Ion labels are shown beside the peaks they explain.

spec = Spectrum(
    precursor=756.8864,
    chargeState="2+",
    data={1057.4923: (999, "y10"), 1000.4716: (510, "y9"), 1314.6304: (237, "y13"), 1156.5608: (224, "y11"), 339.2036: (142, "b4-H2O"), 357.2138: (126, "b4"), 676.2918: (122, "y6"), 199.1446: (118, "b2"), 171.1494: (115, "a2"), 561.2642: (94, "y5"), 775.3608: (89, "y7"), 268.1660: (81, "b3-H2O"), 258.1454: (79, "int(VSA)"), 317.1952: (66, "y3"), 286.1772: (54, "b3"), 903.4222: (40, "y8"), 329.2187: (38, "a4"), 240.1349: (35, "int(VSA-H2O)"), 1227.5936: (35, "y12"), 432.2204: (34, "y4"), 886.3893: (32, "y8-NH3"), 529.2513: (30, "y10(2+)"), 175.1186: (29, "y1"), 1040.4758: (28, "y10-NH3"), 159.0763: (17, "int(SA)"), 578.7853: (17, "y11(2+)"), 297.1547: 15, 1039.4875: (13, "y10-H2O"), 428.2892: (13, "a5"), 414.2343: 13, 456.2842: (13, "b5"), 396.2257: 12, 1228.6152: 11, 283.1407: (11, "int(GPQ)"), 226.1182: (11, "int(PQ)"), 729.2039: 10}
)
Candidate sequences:
#1 VVSAVGPQVDEDAAR | 0.99
Monoisotopic mass: 1511.7580 Da
Precursor mass error: +0.2 ppm
Share of listed intensity explained: 98%
Organism: Trichoplusia ni
Precursor neutral mass: 1511.758 Da

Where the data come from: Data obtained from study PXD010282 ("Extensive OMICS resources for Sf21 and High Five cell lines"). Species listed for the study: Spodoptera frugiperda and Trichoplusia ni. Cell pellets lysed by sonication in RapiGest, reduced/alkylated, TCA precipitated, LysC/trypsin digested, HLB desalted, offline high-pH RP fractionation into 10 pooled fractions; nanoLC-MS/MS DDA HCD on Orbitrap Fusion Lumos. Conditions of this sample: strain: High Five; material: cells; extract: tryptic peptides, high pH reversed-phase prefractionated; method: MaxQuant Andromeda peak list, HCD FTMS. Cleaved with trypsin. Multiply charged fragments may be listed at their singly charged m/z, since the data were charge-deconvoluted.